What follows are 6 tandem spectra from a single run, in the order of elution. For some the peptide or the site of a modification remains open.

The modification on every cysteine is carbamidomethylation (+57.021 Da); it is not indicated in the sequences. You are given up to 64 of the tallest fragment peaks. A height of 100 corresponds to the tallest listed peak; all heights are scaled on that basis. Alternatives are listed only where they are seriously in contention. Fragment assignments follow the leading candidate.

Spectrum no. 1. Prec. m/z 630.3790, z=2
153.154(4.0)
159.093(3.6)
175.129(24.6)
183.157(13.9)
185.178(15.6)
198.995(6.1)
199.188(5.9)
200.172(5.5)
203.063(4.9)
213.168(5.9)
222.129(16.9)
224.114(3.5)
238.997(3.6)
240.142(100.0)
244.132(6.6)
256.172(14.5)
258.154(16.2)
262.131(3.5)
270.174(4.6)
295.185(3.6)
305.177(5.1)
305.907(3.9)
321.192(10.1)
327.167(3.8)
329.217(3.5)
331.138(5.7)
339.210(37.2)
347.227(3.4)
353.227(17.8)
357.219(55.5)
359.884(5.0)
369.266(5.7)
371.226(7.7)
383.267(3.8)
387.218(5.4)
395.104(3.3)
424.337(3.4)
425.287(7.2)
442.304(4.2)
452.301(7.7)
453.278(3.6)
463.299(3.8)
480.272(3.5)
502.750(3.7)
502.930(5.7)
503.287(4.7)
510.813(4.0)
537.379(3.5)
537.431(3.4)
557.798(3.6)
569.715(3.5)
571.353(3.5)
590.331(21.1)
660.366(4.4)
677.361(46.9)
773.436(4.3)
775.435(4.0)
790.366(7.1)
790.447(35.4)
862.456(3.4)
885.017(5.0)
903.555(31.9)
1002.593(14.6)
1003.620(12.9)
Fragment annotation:
- 503.287: y4
- 590.331: y5
- 677.361: y6
- 790.447: y7
- 903.555: y8
- 1002.593: y9
- 258.154: b2
- 357.219: b3
- 773.436: y7-NH3
- 387.218: y7-NH3++
- 240.142: b2-H2O
- 339.210: b3-H2O
- 452.301: b4-H2O
- 453.278: b4-NH3
- 329.217: a3
Potential peptides:
1. EKVLLSSAKER [strong]

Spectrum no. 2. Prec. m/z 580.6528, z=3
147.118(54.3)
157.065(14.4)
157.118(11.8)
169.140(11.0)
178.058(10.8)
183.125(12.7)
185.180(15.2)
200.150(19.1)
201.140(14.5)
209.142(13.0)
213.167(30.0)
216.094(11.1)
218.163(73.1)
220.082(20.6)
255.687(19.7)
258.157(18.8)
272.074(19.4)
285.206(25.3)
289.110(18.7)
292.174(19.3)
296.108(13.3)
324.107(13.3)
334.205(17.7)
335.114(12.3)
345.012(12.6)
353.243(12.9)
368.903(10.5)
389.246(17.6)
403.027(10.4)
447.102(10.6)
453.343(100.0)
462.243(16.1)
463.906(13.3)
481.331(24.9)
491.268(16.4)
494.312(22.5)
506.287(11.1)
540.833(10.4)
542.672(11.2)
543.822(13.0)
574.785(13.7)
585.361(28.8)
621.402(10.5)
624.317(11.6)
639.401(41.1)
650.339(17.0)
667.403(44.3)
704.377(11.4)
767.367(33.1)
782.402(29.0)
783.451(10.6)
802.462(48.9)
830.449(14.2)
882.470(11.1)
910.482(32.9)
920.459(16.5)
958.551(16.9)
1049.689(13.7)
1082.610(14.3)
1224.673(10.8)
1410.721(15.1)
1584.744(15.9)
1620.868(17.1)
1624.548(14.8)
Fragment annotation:
- 147.118: y1
- 494.312: y4
- 782.402: y6
- 910.482: y7
- 285.206: b2
- 481.331: b4
- 667.403: b6
- 334.205: b6++
- 830.449: b7
- 958.551: b8
- 543.822: b9++
- 783.451: y13-H2O++
- 183.125: b3-NH3++
- 650.339: b6-NH3
- 453.343: a4
- 639.401: a6
- 802.462: a7
Potential peptides:
1. RKPVGEYKQCYLAK [strong]

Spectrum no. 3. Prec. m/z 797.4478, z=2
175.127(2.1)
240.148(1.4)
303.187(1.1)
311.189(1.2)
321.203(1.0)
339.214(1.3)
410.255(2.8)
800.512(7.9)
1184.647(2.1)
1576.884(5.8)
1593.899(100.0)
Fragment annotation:
- 303.187: y3
- 1184.647: y11
- 339.214: b3
- 410.255: b4
- 321.203: b3-H2O
Potential peptides:
1. (-17.03)-QKVAPLGSELREGAR [weak]

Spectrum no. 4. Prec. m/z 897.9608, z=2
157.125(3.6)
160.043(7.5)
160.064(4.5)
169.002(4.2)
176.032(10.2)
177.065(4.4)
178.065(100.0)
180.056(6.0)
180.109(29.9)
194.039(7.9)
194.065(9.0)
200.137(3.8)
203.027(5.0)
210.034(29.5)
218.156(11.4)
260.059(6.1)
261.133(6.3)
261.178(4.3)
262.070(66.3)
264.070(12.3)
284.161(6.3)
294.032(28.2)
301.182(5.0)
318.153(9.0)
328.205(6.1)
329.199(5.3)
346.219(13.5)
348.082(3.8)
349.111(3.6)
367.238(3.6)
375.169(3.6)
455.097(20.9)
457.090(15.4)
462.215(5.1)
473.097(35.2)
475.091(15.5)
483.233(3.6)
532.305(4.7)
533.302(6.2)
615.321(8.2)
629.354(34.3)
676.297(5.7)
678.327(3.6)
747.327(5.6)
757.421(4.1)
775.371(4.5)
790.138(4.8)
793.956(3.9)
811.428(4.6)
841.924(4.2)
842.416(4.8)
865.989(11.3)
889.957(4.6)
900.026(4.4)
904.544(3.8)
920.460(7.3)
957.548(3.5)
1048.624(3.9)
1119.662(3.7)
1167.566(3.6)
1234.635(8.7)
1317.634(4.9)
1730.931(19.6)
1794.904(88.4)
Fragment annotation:
- 218.156: y2
- 346.219: y3
- 532.305: y4
- 629.354: y5
- 920.460: y8
- 1234.635: y11
- 261.133: b2
- 318.153: b3
- 375.169: b4
- 462.215: b5
- 676.297: b7
- 747.327: b8
- 328.205: y3-H2O
- 329.199: y3-NH3
- 1794.904: precursor
Potential peptides:
1. IM(+15.99)GGSVDAKGSFPWQAK [strong]

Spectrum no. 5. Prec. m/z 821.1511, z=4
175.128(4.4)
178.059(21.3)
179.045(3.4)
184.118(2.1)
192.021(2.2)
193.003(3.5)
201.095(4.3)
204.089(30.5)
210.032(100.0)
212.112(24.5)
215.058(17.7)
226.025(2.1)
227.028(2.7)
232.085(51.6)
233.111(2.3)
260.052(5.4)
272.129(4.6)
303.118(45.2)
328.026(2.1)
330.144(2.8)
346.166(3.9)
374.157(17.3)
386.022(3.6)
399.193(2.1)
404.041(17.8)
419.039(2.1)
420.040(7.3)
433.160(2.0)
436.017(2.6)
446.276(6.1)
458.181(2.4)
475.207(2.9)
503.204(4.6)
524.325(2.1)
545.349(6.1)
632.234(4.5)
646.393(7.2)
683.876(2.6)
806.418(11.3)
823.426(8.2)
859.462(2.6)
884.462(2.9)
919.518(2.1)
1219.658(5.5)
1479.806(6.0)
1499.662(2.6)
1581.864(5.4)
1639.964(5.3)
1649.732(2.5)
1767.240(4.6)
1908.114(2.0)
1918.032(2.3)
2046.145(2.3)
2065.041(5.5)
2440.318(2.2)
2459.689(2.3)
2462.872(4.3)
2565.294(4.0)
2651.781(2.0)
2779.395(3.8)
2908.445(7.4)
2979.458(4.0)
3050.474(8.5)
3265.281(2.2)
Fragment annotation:
- 446.276: y4
- 545.349: y5
- 646.393: y6
- 806.418: y7
- 919.518: y8
- 524.325: y9++
- 1219.658: y11
- 683.876: y12++
- 1479.806: y13
- 859.462: y15++
- 1918.032: y17
- 2046.145: y18
- 2779.395: y25
- 2908.445: y26
- 2979.458: y27
- 3050.474: y28
- 232.085: b2
- 303.118: b3
- 374.157: b4
- 503.204: b5
- 632.234: b6
- 204.089: a2
- 475.207: a5
- 272.129: int AAE
- 330.144: int SGAN
Potential peptides:
1. ACAAEESGANCDKSLHTLFGDKLCTVASLR [very strong]

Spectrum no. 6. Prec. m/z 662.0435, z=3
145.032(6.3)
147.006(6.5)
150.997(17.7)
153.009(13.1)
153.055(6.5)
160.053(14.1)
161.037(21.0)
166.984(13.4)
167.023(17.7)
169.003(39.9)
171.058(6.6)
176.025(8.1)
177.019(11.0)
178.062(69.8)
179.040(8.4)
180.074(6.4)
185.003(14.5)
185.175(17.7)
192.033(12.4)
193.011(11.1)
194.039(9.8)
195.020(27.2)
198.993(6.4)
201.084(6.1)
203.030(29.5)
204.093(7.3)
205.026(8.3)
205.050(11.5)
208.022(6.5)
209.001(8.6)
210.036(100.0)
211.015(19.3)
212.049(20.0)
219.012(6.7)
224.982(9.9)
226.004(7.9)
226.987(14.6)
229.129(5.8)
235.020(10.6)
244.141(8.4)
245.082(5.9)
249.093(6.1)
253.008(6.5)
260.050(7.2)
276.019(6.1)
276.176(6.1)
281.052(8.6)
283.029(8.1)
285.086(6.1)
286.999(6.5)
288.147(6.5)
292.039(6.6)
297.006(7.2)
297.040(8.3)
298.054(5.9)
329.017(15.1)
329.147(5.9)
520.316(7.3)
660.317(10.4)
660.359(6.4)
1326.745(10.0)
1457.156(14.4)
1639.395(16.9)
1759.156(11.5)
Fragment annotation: -
Potential peptides: unidentified

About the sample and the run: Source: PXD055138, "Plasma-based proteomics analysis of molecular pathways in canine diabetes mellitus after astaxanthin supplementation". This one is from Canis lupus familiaris. Proteolytic enzyme: trypsin.